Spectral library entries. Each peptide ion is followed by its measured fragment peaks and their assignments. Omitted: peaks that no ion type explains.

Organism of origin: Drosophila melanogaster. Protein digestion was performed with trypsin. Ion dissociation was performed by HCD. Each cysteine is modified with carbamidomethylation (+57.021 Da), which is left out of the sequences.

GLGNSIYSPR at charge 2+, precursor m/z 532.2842
136.076 : 37% "imm Y"
143.119 : 100% "a2"
171.114 : 40% "b2"
173.129 : 7% "SI-CO internal"
175.120 : 21% "y1"
201.124 : 6% "SI internal"
255.146 : 8% "y2-NH3"
272.174 : 10% "y2"
342.178 : 7% "b4"
359.205 : 15% "y3"
522.270 : 59% "y4"
635.354 : 28% "y5"
722.387 : 30% "y6"
836.430 : 8% "y7"
876.427 : 14% "y8-NH3"
893.451 : 54% "y8"
Posterior probability: 99%

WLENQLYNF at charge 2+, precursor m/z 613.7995
120.081 : 100% "imm F"
136.076 : 88% "imm Y"
159.092 : 14% "imm W"
166.087 : 29% "y1"
263.104 : 28% "y2-NH3"
272.176 : 26% "a2"
280.131 : 26% "y2"
300.172 : 11% "b2"
354.142 : 10% "ENQ-H2O internal"
356.196 : 16% "NQL internal"
372.152 : 8% "ENQ internal"
429.214 : 7% "b3"
485.238 : 7% "LENQ internal"
654.292 : 11% "b5-NH3"
671.319 : 26% "b5"
767.377 : 9% "b6-NH3"
784.404 : 10% "b6"
Posterior probability: 99%

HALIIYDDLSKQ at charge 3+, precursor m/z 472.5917
101.072 : 8% "imm Q"
110.072 : 19% "imm H"
130.051 : 10% "y1-NH3"
136.076 : 100% "imm Y"
147.077 : 12% "y1"
209.104 : 28% "b2"
275.172 : 15% "y2"
304.178 : 18% "b3-H2O"
322.188 : 29% "b3"
362.205 : 16% "y3"
394.125 : 6% "YDD internal"
407.278 : 9% "a4"
435.273 : 56% "b4"
475.289 : 8% "y4"
520.362 : 9% "a5"
548.357 : 33% "b5"
590.314 : 12% "y5"
705.344 : 12% "y6"
Posterior probability: 99%